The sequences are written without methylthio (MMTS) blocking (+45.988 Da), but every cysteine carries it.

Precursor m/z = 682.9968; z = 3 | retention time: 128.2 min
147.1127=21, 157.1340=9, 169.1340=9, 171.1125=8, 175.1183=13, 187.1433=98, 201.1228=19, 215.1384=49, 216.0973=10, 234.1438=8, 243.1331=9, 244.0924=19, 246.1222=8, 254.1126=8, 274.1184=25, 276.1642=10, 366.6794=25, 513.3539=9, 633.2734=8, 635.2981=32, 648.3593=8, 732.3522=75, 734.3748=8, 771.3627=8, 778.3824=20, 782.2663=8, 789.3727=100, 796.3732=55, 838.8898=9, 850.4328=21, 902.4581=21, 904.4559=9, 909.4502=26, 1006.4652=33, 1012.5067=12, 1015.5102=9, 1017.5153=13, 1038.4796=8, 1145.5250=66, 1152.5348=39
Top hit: KGTNFFTFSDLGPTEETR
Est. probability: 0.90
Error: -0.4 ppm
Cleavages seen: 6 of 17
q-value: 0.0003
Source protein: Heme-binding protein HMX1 (HMX1, P32339)
Organism: Saccharomyces cerevisiae
Measured neutral mass: 2045.969 Da
Fragment annotation: y7 789.3727, y6 732.3522, b10 1145.5250, y5 635.2981, y6(2+) 366.6794, y8 902.4581, b7-H2O 778.3824, y1 175.1183, y2 276.1642, internal TN 216.0973, y7-H2O 771.3627, internal LG 171.1125

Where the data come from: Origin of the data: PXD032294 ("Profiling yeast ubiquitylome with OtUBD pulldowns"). Organism: Saccharomyces cerevisiae. Experimental condition: material: whole cell lysate, affinity pulldown eluate; medium: YPD; time: mid-exponential phase. Protease used: trypsin. Instrument used: Q Exactive.